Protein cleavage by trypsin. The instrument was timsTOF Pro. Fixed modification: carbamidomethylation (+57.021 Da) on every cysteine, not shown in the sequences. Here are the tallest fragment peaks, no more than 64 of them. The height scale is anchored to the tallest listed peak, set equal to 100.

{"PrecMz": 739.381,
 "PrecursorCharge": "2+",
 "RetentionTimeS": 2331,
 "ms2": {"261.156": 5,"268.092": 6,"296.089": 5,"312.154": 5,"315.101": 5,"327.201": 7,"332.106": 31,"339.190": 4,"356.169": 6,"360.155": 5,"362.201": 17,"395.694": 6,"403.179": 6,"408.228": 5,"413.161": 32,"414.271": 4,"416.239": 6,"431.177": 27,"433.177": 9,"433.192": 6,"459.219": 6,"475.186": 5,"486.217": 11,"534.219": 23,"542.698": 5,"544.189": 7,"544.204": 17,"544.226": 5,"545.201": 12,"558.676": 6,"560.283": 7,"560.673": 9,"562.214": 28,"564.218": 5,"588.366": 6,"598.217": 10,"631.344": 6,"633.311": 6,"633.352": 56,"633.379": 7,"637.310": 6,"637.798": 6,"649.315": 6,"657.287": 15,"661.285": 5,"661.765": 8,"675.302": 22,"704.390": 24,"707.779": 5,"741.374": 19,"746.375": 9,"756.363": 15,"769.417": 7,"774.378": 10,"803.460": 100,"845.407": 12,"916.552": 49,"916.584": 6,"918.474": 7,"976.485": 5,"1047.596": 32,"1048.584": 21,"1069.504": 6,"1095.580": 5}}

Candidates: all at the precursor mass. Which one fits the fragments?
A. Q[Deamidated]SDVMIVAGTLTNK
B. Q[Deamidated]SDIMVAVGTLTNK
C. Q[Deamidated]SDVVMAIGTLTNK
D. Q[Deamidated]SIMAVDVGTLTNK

Candidate A: Q[Deamidated]SDVMIVAGTLTNK.

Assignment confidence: 98%
Annotation:
261.156  y2
332.106  b3
362.201  y3
403.179  a4
413.161  b4-18
431.177  b4
433.177  internal SDVM
534.219  a5
544.204  b5-18
545.201  b5-17
562.214  b5
631.344  y12^2
633.352  y6
657.287  b6-18
675.302  b6
704.390  y7
746.375  a7
756.363  b7-18
774.378  b7
803.460  y8
845.407  b8
916.552  y9
1047.596  y10